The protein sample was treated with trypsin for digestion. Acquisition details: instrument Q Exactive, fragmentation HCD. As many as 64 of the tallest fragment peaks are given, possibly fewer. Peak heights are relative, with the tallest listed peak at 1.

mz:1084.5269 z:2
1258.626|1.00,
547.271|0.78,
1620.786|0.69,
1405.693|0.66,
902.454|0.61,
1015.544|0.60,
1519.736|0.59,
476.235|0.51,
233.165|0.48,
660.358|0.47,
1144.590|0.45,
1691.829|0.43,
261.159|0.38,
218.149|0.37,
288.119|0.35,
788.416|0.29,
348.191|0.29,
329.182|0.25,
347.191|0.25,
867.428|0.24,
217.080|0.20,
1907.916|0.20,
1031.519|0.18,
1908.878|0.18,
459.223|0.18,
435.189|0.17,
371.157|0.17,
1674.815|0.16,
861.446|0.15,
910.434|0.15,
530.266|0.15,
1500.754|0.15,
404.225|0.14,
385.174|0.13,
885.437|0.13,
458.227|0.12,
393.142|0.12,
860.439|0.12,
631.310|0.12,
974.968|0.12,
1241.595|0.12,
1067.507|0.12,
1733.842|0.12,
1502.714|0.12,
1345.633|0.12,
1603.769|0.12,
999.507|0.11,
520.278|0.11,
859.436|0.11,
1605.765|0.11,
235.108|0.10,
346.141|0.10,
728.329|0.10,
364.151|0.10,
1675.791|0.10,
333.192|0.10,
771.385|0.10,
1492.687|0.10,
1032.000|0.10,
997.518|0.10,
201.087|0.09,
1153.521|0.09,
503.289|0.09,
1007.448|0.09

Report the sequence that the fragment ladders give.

The 2+ precursor ion, m/z 1084.5269, has neutral mass 2167.039 Da.

y ladder from the C-terminus, baseline water + proton = 19.018:
y2 218.149: +199.131 = a gap consistent with A + K
y3 347.191: +129.042 = E
y4 476.235: +129.044 = E
y5 547.271: +71.036 = A
y6 660.358: +113.087 = L/I
y7 788.416: +128.058 = Q
y8 902.454: +114.038 = N
y9 1015.544: +113.090 = L/I
y10 1144.590: +129.046 = E
y11 1258.626: +114.036 = N
y12 1405.693: +147.067 = F
y13 1519.736: +114.043 = N
y14 1620.786: +101.050 = T
y15 1691.829: +71.043 = A
y17 1907.916: +216.087 = a gap consistent with D + T, or E + S
MH+ exceeds the last y ion by 260.13, corresponding to a gap consistent with L/I + M(+15.99), or P + Y

From the N-terminus, the b series, with one proton (1.007) as its origin:
b2 261.159: +260.152 = a gap consistent with F + L/I
b3 348.191: +87.032 = S
b 910.434: +562.243 = an unresolved gap
b 1153.521: +243.087 = a gap consistent with D + Q, or E + N, or G + W

Across the two ladders, b 348.191 to the complement of y 1691.829: 129.03 = E

These singly charged ions give only part of the sequence: [260.152 Da]SEATNFNELNQLAEE[199.131 Da]. Leu and Ile weigh the same, so both are written L.

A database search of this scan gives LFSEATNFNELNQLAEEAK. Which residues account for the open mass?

260.152: LF, 260.152 by calculation
199.131: AK, 199.132 by calculation
Whole peptide: calculated 2167.043 Da, measured 2167.039.

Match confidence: high
Fragment annotation: 1258.626 y11+, 547.271 y5+, 1620.786 y14+, 1405.693 y12+, 902.454 y8+, 1015.544 y9+, 1519.736 y13+, 476.235 y4+, 233.165 a2+, 660.358 y6+, 1144.590 y10+, 1691.829 y15+, 261.159 b2+, 218.149 y2+, 288.119 internal SEA, 788.416 y7+, 348.191 b3+, 329.182 y3-H2O+, 347.191 y3+, 217.080 internal SE, 1907.916 y17+, 459.223 b4-H2O+, 435.189 internal FSEA, 1674.815 b15-H2O+, 910.434 b8+, 530.266 b5-H2O+, 885.437 y8-NH3+, 458.227 y4-H2O+, 631.310 b6-H2O+, 1241.595 y11-NH3+, 1502.714 y13-NH3+, 1603.769 b14-H2O+, 235.108 internal FS, 346.141 internal FSE-H2O, 364.151 internal FSE, 1675.791 b15-NH3+, 771.385 y7-NH3+, 997.518 y9-H2O+, 201.087 internal EA, 1153.521 b10+, 1007.448 b9-NH3+